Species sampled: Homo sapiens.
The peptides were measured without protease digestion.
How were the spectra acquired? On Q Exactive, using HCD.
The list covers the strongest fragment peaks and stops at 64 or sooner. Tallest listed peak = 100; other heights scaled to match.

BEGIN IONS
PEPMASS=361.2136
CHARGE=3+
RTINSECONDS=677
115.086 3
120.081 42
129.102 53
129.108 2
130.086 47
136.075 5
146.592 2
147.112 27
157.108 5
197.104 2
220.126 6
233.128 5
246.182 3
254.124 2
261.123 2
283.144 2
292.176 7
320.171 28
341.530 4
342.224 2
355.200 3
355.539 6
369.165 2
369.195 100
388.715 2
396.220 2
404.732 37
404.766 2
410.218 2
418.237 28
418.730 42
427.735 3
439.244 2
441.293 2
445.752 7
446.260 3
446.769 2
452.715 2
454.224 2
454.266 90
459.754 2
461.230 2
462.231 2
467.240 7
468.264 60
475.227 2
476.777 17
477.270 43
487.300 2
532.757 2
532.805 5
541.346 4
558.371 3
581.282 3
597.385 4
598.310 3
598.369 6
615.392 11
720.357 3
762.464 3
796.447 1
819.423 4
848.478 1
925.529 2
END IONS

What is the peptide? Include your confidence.
RYFGGRVVK
Estimated confidence: 99%

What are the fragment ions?
b6++	369.195
b8++	468.264
y1-H2O+	129.102
y1-NH3+	130.086
Imm-F	120.081
b7++	418.730
b2+	320.171
y1+	147.112
y6+	615.392
a2+	292.176
b3+	467.240
p-NH3+++	355.539
y6-NH3+	598.369
Imm-Y	136.075
y5-NH3+	541.346
b7-NH3+	819.423
b6-NH3+	720.357
y7+	762.464
b5+	581.282
y5+	558.371
y2+	246.182
y8+	925.529
a3+	439.244
b4-NH3++	254.124
b7-NH3++	410.218
b8-NH3++	459.754

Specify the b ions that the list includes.
b2, b3, b5, b6, b7 and b8.

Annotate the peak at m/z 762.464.
m/z 762.464 corresponds to y7+, i.e. the last 7 residues (FGGRVVK), charge 1+.

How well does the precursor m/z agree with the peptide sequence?
Error in ppm: -0.3 (calculated m/z 361.2137).